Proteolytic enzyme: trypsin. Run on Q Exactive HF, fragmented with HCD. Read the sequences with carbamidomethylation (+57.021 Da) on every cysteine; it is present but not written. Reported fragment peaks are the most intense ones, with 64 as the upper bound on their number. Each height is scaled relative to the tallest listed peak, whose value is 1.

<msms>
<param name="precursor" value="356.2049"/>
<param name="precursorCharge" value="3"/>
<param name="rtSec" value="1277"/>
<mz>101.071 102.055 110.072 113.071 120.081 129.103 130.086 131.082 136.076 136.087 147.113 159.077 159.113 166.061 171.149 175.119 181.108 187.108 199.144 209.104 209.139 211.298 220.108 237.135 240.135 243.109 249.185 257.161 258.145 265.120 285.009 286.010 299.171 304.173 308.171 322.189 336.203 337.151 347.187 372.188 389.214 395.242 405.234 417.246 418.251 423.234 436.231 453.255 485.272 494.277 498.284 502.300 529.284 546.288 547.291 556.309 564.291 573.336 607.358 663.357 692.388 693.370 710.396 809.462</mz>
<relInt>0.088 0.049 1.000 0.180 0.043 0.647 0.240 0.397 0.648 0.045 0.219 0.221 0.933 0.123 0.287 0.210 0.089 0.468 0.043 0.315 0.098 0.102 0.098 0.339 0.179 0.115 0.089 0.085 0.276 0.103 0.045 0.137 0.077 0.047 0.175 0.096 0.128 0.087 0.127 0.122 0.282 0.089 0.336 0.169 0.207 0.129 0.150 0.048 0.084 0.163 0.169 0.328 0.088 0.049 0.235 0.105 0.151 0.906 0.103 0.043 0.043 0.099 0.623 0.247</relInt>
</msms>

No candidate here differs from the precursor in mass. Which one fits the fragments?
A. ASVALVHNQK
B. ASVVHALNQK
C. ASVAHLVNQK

ASVVHALNQK, choice B. In terms of matched b and y ions, the counts are 7 for A, 11 for B and 7 for C.

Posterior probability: 0.99
Ion assignments:
| m/z | ion |
|---|---|
| 101.071 | imm Q |
| 110.072 | imm H |
| 129.103 | y1-H2O |
| 130.086 | y1-NH3 |
| 131.082 | a2 |
| 147.113 | y1 |
| 159.077 | b2 |
| 159.113 | int(SV-CO) |
| 171.149 | int(VV-CO) |
| 181.108 | int(HA-CO) |
| 187.108 | int(SV) |
| 199.144 | int(VV) |
| 209.104 | int(HA) |
| 209.139 | int(VH-CO) |
| 237.135 | int(VH) |
| 240.135 | b3-H2O |
| 243.109 | int(NQ) |
| 257.161 | y2-H2O |
| 258.145 | b3 |
| 299.171 | int(ALN) |
| 308.171 | int(VHA) |
| 322.189 | int(HAL) |
| 336.203 | int(VVH) |
| 347.187 | y6-NH3^2+ |
| 372.188 | y3-NH3 |
| 389.214 | y3 |
| 405.234 | y7^2+ |
| 423.234 | int(SVVH) |
| 436.231 | int(HALN) |
| 485.272 | y4-NH3 |
| 494.277 | b5 |
| 498.284 | y9^2+ |
| 502.300 | y4 |
| 556.309 | y5-NH3 |
| 573.336 | y5 |
| 693.370 | y6-NH3 |
| 710.396 | y6 |
| 809.462 | y7 |